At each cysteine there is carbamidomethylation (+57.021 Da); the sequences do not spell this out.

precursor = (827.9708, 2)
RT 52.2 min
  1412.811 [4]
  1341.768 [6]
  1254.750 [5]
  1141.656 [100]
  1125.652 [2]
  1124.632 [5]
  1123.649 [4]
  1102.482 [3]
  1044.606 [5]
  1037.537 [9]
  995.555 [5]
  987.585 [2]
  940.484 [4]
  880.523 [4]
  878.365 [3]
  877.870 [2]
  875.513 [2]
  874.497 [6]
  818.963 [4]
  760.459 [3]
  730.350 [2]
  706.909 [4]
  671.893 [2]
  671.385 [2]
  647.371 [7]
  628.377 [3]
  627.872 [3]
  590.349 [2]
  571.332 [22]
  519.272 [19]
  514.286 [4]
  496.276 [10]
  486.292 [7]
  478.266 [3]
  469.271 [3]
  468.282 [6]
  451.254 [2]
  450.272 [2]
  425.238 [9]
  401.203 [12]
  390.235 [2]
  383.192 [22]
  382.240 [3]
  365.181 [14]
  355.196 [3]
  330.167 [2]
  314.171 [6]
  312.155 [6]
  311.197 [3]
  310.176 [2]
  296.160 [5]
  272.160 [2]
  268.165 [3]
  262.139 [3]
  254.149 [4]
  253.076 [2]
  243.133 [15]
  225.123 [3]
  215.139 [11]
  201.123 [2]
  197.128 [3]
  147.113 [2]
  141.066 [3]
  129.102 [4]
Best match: Q[+0.9840]LASLPGLNLGSLKDK (confident, 99%)
Calculated monoisotopic mass: 1653.9301 Da | Intensity explained: 72% | Cleavages seen: 13 of 15 | From protein: Complexin-3 (CPLX3, Q8WVH0) | Location: 125-140 | Organism: Homo sapiens | Precursor neutral mass: 1653.927 Da
Annotation: 129.102 = y1-H2O; 147.113 = y1; 201.123 = internal SL; 215.139 = a2; 225.123 = b2-H2O; 243.133 = b2; 254.149 = internal LAS-H2O; 262.139 = y2; 268.165 = internal LPG; 272.160 = internal LAS; 296.160 = b3-H2O; 314.171 = b3; 355.196 = internal SLPG; 383.192 = b4-H2O; 390.235 = y3; 401.203 = b4; 486.292 = y4-NH3; 496.276 = b5-H2O; 514.286 = b5; 571.332 = y11++; 590.349 = y5; 627.872 = y12++; 628.377 = y12++ iso1; 647.371 = y6; 671.385 = y13++; 706.909 = y14++; 760.459 = y7; 818.963 = precursor-H2O++; 874.497 = y8; 987.585 = y9; 1044.606 = y10; 1123.649 = y11-H2O; 1124.632 = y11-NH3; 1141.656 = y11; 1254.750 = y12; 1341.768 = y13; 1412.811 = y14

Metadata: This one is from Homo sapiens. Fragmented by HCD.